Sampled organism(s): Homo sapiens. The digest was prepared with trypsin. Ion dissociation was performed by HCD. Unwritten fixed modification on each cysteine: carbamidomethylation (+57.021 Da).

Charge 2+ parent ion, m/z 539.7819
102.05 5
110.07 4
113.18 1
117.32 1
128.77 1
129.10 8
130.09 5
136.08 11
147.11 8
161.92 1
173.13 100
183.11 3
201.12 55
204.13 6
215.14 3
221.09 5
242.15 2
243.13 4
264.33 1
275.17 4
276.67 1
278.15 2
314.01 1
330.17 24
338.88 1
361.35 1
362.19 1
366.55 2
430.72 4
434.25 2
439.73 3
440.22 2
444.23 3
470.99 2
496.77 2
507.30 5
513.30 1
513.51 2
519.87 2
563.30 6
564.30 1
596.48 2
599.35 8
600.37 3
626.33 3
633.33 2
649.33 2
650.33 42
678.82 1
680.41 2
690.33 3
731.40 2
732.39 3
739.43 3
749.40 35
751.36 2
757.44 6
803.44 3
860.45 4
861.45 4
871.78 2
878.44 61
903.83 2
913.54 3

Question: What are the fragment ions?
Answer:
147.11  y1 +K
278.15  y2 +M
434.25  y3 +R
650.33  y5 +SE
749.40  y6 +V
878.44  y7 +E
439.73  y7 2+
201.12  b2 +SL
330.17  b3 +E
129.10  y1-H2O
130.09  y1-NH3
430.72  y7-H2O 2+
183.11  b2-H2O
173.13  a2
215.14  int. LE-CO
243.13  int. LE
102.05  imm E

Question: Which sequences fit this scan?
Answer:
1. SLEVSERMK - 0.99